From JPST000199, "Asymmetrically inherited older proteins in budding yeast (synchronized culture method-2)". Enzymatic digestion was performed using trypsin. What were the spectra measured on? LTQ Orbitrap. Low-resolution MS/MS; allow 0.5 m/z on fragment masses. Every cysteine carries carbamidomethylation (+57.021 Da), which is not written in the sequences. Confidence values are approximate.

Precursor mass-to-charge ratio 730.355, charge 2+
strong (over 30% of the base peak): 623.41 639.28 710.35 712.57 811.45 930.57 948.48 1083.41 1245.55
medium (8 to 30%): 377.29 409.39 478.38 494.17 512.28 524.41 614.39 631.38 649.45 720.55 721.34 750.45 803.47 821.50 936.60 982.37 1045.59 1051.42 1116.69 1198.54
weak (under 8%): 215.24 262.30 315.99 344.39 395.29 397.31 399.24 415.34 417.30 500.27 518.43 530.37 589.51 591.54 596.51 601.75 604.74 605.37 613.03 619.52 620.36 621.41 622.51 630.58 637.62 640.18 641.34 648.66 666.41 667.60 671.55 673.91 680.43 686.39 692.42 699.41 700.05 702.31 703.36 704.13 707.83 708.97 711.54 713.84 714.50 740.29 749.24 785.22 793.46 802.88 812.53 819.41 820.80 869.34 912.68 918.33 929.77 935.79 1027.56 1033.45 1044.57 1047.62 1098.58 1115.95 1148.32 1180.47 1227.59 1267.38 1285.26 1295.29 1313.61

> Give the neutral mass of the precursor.
The expression (m/z − 1.00728) × 2 evaluates to 1458.695 Da.

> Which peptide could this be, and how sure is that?
TIEADLTADDFSR[Label:13C(6)], 0.95

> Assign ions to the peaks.
215.24	b(2)
344.39	b(3)
409.39	y(7)^2
512.28	b(5)-18 or y(4)-18
614.39	y(11)-18^2
623.41	y(11)^2
699.41	y(6)-17
930.57	y(8)
1045.59	y(9) or b(10)
1098.58	y(10)-18
1116.69	y(10)
1227.59	y(11)-18
1245.55	y(11)

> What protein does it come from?
eIF-2-alpha kinase activator GCN1 (GCN1, P33892), residues 718 to 730.

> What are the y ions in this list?
y7, y8, y10 and y11.

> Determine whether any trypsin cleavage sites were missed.
The peptide contains none.